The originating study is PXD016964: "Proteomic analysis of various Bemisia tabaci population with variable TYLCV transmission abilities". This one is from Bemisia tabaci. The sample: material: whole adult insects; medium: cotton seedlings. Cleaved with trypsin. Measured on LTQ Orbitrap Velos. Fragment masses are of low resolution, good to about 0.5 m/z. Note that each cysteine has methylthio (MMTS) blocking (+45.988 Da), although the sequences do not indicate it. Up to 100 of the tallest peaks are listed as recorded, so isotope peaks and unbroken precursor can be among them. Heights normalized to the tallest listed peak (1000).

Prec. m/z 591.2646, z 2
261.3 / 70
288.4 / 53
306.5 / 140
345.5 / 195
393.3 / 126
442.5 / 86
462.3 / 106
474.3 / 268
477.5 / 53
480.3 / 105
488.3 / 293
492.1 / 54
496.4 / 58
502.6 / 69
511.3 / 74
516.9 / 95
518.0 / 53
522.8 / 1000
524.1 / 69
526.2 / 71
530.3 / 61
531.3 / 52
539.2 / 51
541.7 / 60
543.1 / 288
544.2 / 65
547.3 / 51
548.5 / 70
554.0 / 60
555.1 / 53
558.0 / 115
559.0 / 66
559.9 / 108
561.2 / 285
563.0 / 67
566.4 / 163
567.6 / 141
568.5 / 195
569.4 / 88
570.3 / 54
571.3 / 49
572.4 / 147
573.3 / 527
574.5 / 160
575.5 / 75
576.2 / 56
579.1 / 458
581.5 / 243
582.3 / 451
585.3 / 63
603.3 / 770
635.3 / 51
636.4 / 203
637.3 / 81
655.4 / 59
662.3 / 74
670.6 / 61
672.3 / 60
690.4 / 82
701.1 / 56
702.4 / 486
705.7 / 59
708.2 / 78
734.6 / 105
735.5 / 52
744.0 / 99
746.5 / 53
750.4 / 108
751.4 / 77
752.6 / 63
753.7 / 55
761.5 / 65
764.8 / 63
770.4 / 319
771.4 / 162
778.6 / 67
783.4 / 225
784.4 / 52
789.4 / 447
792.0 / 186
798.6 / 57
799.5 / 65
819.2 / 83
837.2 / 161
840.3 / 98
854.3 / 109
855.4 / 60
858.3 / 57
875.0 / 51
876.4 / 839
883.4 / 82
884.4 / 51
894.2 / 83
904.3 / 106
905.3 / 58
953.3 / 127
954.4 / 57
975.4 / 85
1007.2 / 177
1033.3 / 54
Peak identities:
- 393.3: b4
- 474.3: y4
- 480.3: b5
- 488.3: y9^2+
- 561.2: b6-H2O
- 579.1: b6
- 582.3: p-H2O^2+
- 585.3: y5-H2O
- 603.3: y5
- 702.4: y6
- 708.2: b7
- 789.4: y7
- 819.2: b8-H2O
- 837.2: b8
- 858.3: y8-H2O
- 876.4: y8
- 894.2: b9
- 975.4: y9
- 1007.2: b10
Call: GCVSSVEEGLR - 90%
Modifications: only the fixed ones | Molecular formula: C46H80N14O18S2 | Cleavages seen: 9 of 10 | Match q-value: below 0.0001 | Observed mass: 1180.515 Da | Order not shown by the fragments: G1-C2